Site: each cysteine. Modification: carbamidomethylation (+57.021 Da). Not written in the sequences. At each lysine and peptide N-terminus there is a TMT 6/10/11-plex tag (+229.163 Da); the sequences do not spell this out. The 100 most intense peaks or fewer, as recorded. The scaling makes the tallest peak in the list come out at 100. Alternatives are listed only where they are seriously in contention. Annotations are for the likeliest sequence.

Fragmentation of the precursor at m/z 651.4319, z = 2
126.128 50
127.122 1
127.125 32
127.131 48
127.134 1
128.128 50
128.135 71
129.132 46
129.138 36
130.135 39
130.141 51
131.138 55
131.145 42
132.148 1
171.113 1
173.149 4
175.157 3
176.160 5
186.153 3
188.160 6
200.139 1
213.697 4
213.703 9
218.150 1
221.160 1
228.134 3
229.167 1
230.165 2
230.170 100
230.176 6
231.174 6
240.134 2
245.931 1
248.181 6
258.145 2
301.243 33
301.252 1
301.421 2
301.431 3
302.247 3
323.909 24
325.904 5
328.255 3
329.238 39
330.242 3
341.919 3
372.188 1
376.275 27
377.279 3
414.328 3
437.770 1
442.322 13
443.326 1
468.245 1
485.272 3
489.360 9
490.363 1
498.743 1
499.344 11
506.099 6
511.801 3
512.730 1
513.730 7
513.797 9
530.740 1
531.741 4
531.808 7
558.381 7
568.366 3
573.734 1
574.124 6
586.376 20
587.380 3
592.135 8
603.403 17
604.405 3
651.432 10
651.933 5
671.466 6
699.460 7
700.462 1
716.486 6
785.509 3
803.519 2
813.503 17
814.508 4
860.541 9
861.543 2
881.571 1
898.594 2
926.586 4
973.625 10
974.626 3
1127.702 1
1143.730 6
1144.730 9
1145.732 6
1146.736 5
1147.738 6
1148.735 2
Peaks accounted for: 230.170: tag ion; 128.135: tag reporter; 131.138: tag reporter; 130.141: tag reporter; 126.128: tag reporter; 128.128: tag reporter; 127.131: tag reporter; 129.132: tag reporter; 131.145: tag reporter; 130.135: tag reporter; 329.238: b1; 129.138: tag reporter; 301.243: a1; 127.125: tag reporter; 376.275: y1; 586.376: b4; 813.503: b6; 603.403: y3; 442.322: b2; 499.344: b3; 651.432: p²⁺; 973.625: y7; 489.360: y2; 860.541: y6; 558.381: a4; 699.460: b5; 716.486: y4; 671.466: a5; 231.174: tag ion 13C; 651.933: p²⁺ 13C; 926.586: b7; 814.508: b6 13C; 974.626: y7 13C; 604.405: y3 13C; 377.279: y1 13C; 587.380: b4 13C; 330.242: b1 13C; 568.366: b4-H2O; 414.328: a2; 228.134: internal IN; 785.509: y5-H2O; 240.134: internal LGS-H2O; 861.543: y6 13C; 258.145: internal LGS; 803.519: y5; 898.594: a7; 372.188: internal GSIN; 127.122: tag reporter; 200.139: internal IN-CO; 490.363: y2 13C; 700.462: b5 13C; 132.148: tag reporter 13C; 171.113: internal LG; 443.326: b2 13C; 127.134: tag reporter
Sequence: VLGSINIK
Probability correct: 0.99
Modified residues: only the fixed ones | Precursor error: +0.6 ppm | Explained intensity: 83% | Backbone bonds with an ion: 7 of 7 | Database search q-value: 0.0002 | Species: Mus musculus | Observed mass: 1300.849 Da | Order taken from the database: none

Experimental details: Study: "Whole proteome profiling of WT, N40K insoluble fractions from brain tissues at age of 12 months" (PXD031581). Species of origin: Mus musculus. Conditions of this sample: run type: fraction series; material: hippocampus; time: 12 months of age; extract: RIPA-insoluble fraction (8 M urea, 2% SDS); tmt mix: wild type and N40K transgenic; fraction: 35. Peptides were produced with trypsin as the protease. Spectra from Q Exactive HF, fragmentation method HCD.